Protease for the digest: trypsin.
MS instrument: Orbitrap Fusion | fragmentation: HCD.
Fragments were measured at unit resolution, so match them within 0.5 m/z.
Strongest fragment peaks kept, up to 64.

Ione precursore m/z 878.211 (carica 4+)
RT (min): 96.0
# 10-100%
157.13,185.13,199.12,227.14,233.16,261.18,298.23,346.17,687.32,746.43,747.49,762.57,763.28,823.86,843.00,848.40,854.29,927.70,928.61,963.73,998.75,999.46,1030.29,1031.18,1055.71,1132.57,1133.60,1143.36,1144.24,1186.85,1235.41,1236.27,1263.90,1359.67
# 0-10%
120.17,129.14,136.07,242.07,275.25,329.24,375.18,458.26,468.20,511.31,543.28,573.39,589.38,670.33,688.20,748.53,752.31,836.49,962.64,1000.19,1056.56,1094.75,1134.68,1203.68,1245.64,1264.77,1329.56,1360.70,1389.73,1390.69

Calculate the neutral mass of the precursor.
Taking the proton mass 1.00728 off the m/z and then multiplying by 4 gives 3508.815 Da.

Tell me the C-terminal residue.
Lysine [K].

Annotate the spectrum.
129.14 (y1-18), 136.07 (immonium Y), 233.16 (a2), 261.18 (b2), 275.25 (y2), 375.18 (b3), 458.26 (b4-18), 589.38 (b5), 687.32 (y17(3+)), 746.43 (y6), 752.31 (b6), 762.57 (y19(3+)), 836.49 (b7-17), 843.00 (y22(3+)), 1030.29 (y17(2+)), 1094.75 (y18(2+)), 1143.36 (y19(2+)), 1186.85 (y20(2+)), 1203.68 (y10), 1235.41 (y21(2+)), 1263.90 (y22(2+)), 1329.56 (y23(2+)), 1389.73 (y11), 1390.69 (y11 isotope)

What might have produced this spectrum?
FLNTLYTMGPSPEPNMTILWSEKLPLNFKK
Probability: 99%
Other possibilities: -